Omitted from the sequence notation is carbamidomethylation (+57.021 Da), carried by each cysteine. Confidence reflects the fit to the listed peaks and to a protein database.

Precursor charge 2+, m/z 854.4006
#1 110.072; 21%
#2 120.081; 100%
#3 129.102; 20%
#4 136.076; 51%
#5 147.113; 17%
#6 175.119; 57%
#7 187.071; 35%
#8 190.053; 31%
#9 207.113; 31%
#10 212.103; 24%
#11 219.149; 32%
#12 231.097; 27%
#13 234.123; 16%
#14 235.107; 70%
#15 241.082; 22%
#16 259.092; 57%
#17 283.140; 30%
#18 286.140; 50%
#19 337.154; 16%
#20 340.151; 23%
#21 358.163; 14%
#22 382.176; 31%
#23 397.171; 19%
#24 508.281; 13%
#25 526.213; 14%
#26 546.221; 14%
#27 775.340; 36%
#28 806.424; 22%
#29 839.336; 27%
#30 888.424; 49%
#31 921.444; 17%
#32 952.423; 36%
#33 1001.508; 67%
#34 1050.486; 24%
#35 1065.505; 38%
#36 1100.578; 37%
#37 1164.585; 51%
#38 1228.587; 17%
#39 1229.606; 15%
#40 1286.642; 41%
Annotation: y1 (175.119), y6 (839.336), y7 (952.423), y8 (1065.505), y9 (1164.585), b2 (259.092), b3 (358.163), y6-CH4SO (775.340), y7-CH4SO (888.424), y8-CH4SO (1001.508), y9-CH4SO (1100.578), y11-CH4SO (1286.642), b2-H2O (241.082), b3-H2O (340.151), b4-H2O (397.171), b5-H2O (526.213), a2 (231.097), int. EVG (286.140)
Best hit: EEVGEVLLCEM[Oxidation]IDR 99%
Monoisotopic mass: 1706.7855 Da
Explained intensity: 51%
From protein: SFRICE_008414 (LOC118271079, A0A2H1VAV9)
Protein's organism: Spodoptera frugiperda
Observed mass: 1706.787 Da

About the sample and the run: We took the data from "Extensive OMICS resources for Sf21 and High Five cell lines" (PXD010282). Species in the dataset: Spodoptera frugiperda and Trichoplusia ni. The sample: strain: Sf21; material: cells; extract: tryptic peptides, high pH reversed-phase prefractionated; method: MaxQuant Andromeda peak list, HCD FTMS. Peptides were produced with trypsin as the protease. Fragment peaks have been charge-reduced to 1+ wherever their charge could be determined.